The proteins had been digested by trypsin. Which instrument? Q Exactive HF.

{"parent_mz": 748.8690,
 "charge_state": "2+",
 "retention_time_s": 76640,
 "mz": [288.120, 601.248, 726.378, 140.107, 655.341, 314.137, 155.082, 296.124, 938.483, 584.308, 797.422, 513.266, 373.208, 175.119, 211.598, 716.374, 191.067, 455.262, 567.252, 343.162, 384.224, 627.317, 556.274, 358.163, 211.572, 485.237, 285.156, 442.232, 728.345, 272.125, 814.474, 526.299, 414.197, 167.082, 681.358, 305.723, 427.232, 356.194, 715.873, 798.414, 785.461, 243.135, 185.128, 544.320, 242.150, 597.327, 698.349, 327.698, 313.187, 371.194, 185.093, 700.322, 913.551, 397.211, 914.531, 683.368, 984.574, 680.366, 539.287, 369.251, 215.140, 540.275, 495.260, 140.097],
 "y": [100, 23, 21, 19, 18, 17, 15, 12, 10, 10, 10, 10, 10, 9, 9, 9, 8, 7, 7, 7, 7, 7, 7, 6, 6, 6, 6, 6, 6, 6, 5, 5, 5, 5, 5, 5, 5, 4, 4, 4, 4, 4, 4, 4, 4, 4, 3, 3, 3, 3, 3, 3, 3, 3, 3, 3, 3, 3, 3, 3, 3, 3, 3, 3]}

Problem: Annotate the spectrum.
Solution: internal PG at 155.082 | internal PS-H2O at 167.082 | internal PS at 185.093 | y2 at 191.067 | internal AAV at 242.150 | b3 at 272.125 | internal AAAA at 285.156 | y3 at 288.120 | internal PSE-H2O at 296.124 | internal AAVA at 313.187 | internal PSE at 314.137 | b4 at 371.194 | b5 at 442.232 | b6-H2O at 495.260 | b6 at 513.266 | b7 at 584.308 | y6 at 601.248 | b8 at 655.341 | y7 at 700.322 | b9 at 726.378 | b10 at 797.422

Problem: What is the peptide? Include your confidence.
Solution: EAAVAAAAAAVPSEPGD
P(correct): 0.98
Next best: -

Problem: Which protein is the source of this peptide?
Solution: Tyrosine 3-monooxygenase (TH, P07101), residues 81 to 97.

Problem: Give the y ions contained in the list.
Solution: y2, y3, y6 and y7.

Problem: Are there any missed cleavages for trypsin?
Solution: Count: 0.